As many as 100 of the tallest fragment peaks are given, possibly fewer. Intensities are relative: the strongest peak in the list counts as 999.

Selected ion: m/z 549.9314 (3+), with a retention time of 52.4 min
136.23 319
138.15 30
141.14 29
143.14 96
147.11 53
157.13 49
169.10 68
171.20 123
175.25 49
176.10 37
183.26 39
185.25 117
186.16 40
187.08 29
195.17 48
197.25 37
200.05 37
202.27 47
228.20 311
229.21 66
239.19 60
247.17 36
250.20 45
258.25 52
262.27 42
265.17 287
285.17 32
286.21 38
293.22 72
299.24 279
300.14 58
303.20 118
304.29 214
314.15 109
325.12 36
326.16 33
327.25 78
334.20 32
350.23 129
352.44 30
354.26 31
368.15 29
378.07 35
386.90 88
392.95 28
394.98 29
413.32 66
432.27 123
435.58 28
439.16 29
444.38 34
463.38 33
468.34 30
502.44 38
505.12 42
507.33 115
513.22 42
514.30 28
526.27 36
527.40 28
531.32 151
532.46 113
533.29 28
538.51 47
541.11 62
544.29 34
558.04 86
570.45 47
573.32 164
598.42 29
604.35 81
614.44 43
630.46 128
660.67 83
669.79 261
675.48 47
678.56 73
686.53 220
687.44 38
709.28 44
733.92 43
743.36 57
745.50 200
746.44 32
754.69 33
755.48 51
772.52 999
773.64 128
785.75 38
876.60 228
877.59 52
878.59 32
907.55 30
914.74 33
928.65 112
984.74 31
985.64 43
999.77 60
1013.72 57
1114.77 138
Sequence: YEQLTHMDVVEQR (prob. 99%)
Modifications: none
Calculated mass: 1646.7723 Da
Precursor mass error: +0.1 ppm
Matched intensity: 40%
Cleavages seen: 11 of 12
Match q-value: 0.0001
Source protein: Uridylate kinase (pyrH, Q9RU81)
Location: 186-198
Precursor neutral mass: 1646.772 Da
Stretches of unproven order: Y1-E2
Marked peaks:
  136.23 Imm-Y
  175.25 y1
  265.17 a2
  293.22 b2
  303.20 y2
  386.90 b6(2+)
  432.27 y3
  507.33 y8(2+)
  531.32 y4
  558.04 y9(2+)
  614.44 y10(2+)
  630.46 y5
  745.50 y6
  746.44 y6+i
  772.52 b6
  773.64 b6+i
  876.60 y7
  877.59 y7+i
  1013.72 y8
  1114.77 y9

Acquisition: enzyme=trypsin. The technique used to fragment the peptides was HCD. Fragment m/z values are accurate only to about 0.5.